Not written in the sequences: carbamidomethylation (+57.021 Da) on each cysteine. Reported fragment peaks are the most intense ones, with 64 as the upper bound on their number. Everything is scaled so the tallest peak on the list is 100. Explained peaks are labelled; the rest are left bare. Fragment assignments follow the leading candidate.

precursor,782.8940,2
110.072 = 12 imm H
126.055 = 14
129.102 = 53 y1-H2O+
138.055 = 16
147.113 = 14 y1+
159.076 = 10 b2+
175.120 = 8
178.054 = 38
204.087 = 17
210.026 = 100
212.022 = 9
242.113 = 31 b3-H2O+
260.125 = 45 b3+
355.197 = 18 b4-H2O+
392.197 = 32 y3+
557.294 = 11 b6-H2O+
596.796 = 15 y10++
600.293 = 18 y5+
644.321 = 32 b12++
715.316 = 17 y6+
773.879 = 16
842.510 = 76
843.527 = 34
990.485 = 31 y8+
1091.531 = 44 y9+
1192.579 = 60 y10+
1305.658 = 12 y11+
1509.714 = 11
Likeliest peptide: TGTITTFKDAHNMK, 99%
Modified residues: none
Error: +1.2 ppm
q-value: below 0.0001
Taxon: Drosophila melanogaster
Precursor neutral mass: 1563.773 Da

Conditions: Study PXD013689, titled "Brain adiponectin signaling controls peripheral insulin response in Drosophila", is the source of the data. Sampled organism(s): Drosophila melanogaster. Sample details: material: whole larvae lysate; extract: anti-Myc immunoprecipitation. enzyme=trypsin. The mass spectrometer was Q Exactive.